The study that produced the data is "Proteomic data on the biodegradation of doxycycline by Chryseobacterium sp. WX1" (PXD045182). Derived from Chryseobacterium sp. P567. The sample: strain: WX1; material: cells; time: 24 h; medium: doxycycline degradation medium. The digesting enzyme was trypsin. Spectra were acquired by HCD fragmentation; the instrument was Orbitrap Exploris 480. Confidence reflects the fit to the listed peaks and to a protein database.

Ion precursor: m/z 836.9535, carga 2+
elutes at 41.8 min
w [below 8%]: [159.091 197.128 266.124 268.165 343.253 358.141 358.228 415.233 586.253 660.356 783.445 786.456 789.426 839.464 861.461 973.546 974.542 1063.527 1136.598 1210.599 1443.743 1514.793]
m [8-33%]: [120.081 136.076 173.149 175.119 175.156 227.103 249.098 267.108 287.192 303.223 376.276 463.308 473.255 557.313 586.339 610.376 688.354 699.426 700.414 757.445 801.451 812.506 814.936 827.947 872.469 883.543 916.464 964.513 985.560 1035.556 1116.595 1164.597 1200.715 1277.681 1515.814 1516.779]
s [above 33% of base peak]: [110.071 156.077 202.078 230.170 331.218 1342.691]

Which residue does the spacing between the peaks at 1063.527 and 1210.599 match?
Gap of 147.072 observed, consistent with residue mass 147.068 for phenylalanine (F).

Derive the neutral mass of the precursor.
(m/z − 1.00728) × 2 = 1671.892 Da.

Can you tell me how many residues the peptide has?
Residues: 10.

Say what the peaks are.
- 376.276: y1 +K[TMT6plex]
- 463.308: y2 +S
- 610.376: y3 +F
- 757.445: y4 +F
- 872.469: y5 +D
- 985.560: y6 +I
- 1116.595: y7 +M
- 1342.691: y9 +PE
- 331.218: b1 +[TMT6plex]-T
- 557.313: b3 +PE
- 688.354: b4 +M
- 916.464: b6 +ID
- 1063.527: b7 +F
- 1210.599: b8 +F
- 303.223: a1
- 660.356: a4
- 827.947: precursor-H2O^2
- 358.141: PEM internal
- 586.253: PEMID internal
- 120.081: imm F
- 230.170: intact tag

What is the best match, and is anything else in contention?
[TMT6plex]-TPEMIDFFSK[TMT6plex]
P(correct): 0.99
Other contenders: none close

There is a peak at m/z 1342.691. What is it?
At m/z 1342.691 the ion is y9, which denotes the last 9 residues (PEMIDFFSK), charge 1+.

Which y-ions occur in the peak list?
y1, y2, y3, y4, y5, y6, y7 and y9.